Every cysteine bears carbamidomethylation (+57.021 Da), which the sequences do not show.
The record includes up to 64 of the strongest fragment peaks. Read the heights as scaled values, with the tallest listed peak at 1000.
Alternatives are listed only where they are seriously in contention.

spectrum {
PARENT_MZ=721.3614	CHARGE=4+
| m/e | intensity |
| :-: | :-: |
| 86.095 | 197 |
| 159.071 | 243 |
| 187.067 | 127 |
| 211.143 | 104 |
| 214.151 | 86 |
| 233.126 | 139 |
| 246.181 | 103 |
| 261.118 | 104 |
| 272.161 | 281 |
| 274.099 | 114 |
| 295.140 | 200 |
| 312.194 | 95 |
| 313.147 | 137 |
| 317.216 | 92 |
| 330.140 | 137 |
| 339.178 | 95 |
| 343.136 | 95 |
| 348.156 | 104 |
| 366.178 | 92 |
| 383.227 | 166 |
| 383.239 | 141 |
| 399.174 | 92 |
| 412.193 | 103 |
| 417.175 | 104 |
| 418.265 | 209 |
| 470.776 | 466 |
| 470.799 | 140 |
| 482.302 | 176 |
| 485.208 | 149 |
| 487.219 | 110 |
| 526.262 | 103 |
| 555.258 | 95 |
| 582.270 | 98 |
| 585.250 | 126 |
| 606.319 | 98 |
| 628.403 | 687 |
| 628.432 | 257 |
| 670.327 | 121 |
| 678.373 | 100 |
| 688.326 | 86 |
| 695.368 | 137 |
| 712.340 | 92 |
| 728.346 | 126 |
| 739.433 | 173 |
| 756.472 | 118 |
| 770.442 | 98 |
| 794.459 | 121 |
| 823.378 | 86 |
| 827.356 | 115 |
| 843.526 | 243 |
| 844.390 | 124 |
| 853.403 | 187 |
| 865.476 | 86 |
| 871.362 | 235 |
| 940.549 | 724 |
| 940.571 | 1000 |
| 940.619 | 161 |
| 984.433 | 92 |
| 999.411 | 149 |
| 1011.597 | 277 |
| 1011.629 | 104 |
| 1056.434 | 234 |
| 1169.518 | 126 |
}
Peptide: SALPYSSFSSDQGLGESSAAPSQPITAVK
How sure: 90%
Runners-up: none
Formula: C125H196N32O46
Intensity explained: 36%
Backbone bonds with an ion: 9 of 28
Source protein: YLP motif-containing protein 1 (YLPM1, P49750)
Residues: 707-735
Taxon: Homo sapiens
Precursor neutral mass: 2881.416 Da
Stretches of unproven order: S1-L3, P4-F8, S9-A19, P21-S22, P24-I25, V28-K29
Peak annotations: Imm-L/I 86.10, y2 246.18, b3 272.16, int. PIT 312.19, y3 317.22, int. PYS 348.16, int. PITA 383.23, y4 418.27, y9²⁺ 470.78, y6 628.40, b7-H2O 688.33, y7-NH3 739.43, y7 756.47, b8 853.40, y9 940.55, y10 1011.60

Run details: Sample from Homo sapiens. The sample: strain: 414C2 induced pluripotent stem cell line; material: cells. The peptides come from proteins digested with trypsin. Instrument of acquisition: TripleTOF 5600.